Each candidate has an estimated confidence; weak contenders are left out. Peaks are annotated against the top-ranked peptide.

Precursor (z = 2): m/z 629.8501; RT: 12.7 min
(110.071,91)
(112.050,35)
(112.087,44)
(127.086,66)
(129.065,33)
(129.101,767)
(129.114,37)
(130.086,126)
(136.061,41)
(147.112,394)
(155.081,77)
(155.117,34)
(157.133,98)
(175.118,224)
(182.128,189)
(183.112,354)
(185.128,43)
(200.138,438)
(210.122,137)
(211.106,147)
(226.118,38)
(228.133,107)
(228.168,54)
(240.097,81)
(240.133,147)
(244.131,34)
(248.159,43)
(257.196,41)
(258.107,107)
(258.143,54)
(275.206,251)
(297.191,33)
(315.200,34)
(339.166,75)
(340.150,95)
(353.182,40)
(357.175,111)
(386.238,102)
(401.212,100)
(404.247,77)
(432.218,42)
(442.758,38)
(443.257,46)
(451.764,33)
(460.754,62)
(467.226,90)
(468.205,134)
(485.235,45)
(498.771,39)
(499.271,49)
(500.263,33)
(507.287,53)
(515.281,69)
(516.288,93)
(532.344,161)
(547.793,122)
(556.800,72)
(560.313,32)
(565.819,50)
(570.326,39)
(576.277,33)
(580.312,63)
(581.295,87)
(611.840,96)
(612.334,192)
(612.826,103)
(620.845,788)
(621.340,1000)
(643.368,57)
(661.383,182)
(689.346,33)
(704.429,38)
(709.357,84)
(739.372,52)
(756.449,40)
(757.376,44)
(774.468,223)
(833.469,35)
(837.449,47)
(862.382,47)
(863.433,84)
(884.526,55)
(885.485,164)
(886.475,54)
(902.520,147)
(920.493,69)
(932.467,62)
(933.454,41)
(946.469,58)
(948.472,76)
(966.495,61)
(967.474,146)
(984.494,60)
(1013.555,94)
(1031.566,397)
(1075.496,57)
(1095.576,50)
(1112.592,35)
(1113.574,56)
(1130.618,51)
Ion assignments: {"y1 +K": 147.112, "y2 +K": 275.206, "y3 +E": 404.247, "y4 +K": 532.344, "y5 +E": 661.383, "y6 +L": 774.468, "y7 +Q": 902.520, "y7 2+": 451.764, "y8 +E": 1031.566, "y8 2+": 516.288, "y9 2+ +V": 565.819, "b2 +QV": 228.133, "b3 +E": 357.175, "b4 +Q": 485.235, "b8": 984.494, "b9 +K": 1112.592, "b9 2+": 556.800, "y1-H2O": 129.101, "y1-NH3": 130.086, "y2-H2O": 257.196, "y3-H2O": 386.238, "y5-H2O": 643.368, "y6-H2O": 756.449, "y7-H2O": 884.526, "y7-H2O 2+": 442.758, "y7-NH3 2+": 443.257, "y8-H2O": 1013.555, "y8-H2O 2+": 507.287, "b2-H2O": 210.122, "b2-NH3": 211.106, "b3-H2O": 339.166, "b3-NH3": 340.150, "b4-H2O": 467.226, "b4-NH3": 468.205, "b5-H2O": 580.312, "b5-NH3": 581.295, "b6-H2O": 709.357, "b7-H2O": 837.449, "b8-H2O": 966.495, "b8-NH3": 967.474, "b9-NH3": 1095.576, "b9-H2O 2+": 547.793, "a2": 200.138, "parent-H2O 2+": 620.845, "parent-NH3 2+": 621.340, "internal EQ-H2O": 240.097, "internal EK-H2O": 240.133, "internal EQ": 258.107, "internal EK": 258.143, "internal EKEK": 515.281}
Peptide matches:
1. QVEQLEKEKK (99%)
Modifications: none
Elemental formula: C54H95N15O19
Bond coverage: 9 of 9
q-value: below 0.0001
Protein match: Eukaryotic translation initiation factor 3 subunit A (EIF3A, Q14152)
Location: 673-682
Species: Homo sapiens

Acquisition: Sample origin: Homo sapiens. The sample: strain: A549; material: cell lysate immunoprecipitate; extract: anti-FLAG immunoprecipitation. Cleaved with trypsin. Instrument: Orbitrap Exploris 480; fragmentation: HCD.